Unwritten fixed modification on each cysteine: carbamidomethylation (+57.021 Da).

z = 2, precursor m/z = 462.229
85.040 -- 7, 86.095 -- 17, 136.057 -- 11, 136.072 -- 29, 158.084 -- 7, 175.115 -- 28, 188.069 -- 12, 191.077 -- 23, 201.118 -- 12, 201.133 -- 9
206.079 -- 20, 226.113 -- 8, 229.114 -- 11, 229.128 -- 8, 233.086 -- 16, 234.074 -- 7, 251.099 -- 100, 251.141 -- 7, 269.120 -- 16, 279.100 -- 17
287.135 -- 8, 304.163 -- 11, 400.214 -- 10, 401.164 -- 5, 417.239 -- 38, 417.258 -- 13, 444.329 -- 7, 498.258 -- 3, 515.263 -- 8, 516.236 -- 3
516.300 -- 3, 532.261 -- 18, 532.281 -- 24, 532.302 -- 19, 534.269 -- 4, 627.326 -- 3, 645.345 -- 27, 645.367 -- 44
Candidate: DYLDIER [0.95]
Modifications: none
Share of listed intensity explained: 44%
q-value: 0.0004
Measured neutral mass: 922.443 Da
Stretches of unproven order: D1-Y2, E6-R7
Annotated peaks:
mz,ion
86.095,imm. L/I
251.099,a2
279.100,b2
287.135,y2-NH3
304.163,y2
400.214,y3-NH3
417.239,y3
532.281,y4
645.367,y5

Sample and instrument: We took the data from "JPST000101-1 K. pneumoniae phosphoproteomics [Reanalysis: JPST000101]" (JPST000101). Sample organism: Klebsiella pneumoniae. Sample details: extract: phosphopeptide enrichment. Proteins were cut into peptides with trypsin. Note that the instrument was TripleTOF 5600.